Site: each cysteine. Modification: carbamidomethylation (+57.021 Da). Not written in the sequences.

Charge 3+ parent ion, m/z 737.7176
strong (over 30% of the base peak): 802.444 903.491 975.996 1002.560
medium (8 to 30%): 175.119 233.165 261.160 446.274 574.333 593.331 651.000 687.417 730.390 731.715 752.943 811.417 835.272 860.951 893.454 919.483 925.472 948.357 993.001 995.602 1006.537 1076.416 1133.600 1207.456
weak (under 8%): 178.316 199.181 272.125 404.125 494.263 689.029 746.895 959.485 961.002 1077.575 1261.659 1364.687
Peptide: FLTEVEKN[Deamidated]ATALYHVEAFK (confidence 95%)
Mods: deamidation on N8
Chemical formula: C103H155N23O31
Monoisotopic mass: 2210.1259 Da
Backbone bonds with an ion: 13 of 18
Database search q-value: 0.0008
Protein match: Multiple inositol polyphosphate phosphatase 1 (MINPP1, Q9UNW1)
Location: 235-253
Taxon: Homo sapiens
Neutral mass: 2210.131 Da
Residues the ladder does not order: F1-L2, N8-T10, E16-A17, F18-K19
Peak labels:
ion	m/z
y4	494.263
y5	593.331
y6	730.390
y7	893.454
y8	1006.537
y9	1077.575
y12	1364.687
y13^2	746.895
y14^2	811.417
y15^2	860.951
y16^2	925.472
y17^2	975.996
y17^3	651.000
b2	261.160
b17^2	959.485
a2	233.165
parent-H2O^3	731.715

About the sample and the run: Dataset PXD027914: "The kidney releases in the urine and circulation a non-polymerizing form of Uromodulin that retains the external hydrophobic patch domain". Taxonomy: Homo sapiens. Conditions of this sample: method: Orbitrap Fusion Lumos, trypsin digest, EThcD. The peptides come from proteins digested with trypsin. How were the ions fragmented? By HCD.